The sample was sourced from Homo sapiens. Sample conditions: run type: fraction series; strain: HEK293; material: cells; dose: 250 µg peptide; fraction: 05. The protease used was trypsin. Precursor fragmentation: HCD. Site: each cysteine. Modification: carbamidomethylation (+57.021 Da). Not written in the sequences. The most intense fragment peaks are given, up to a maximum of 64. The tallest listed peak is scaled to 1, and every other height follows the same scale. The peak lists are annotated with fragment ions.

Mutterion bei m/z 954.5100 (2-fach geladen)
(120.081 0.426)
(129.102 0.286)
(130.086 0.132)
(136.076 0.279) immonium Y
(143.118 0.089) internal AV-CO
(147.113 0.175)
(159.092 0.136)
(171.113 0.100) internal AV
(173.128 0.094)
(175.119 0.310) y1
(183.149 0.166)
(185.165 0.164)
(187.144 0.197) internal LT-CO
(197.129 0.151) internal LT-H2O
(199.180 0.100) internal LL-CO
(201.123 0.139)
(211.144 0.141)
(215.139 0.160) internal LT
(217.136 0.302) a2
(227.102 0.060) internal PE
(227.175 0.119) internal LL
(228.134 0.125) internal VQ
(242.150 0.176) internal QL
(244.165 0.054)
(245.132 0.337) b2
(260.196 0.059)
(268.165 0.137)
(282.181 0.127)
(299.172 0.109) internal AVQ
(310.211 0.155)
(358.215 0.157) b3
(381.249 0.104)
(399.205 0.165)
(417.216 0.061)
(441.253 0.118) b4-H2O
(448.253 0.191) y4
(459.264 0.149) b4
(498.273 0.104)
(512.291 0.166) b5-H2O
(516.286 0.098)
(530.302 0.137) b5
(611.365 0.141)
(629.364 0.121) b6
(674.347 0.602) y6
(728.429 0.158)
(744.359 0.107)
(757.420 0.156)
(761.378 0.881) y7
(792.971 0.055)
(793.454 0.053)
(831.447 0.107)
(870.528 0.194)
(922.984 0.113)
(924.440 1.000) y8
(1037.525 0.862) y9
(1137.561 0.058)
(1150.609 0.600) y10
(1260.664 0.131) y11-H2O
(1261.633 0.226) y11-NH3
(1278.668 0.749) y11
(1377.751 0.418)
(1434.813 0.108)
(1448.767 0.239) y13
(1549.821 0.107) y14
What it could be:
1. MLLTAVQLLYSPESSVR picked at isotope +1	90%
PTMs: none
Cleavages seen: 12 of 16
Source protein: Nucleolar pre-ribosomal-associated protein 1 (URB1, O60287)
Residues: 1450-1466
Observed mass: 1907.005 Da (M+1 peak)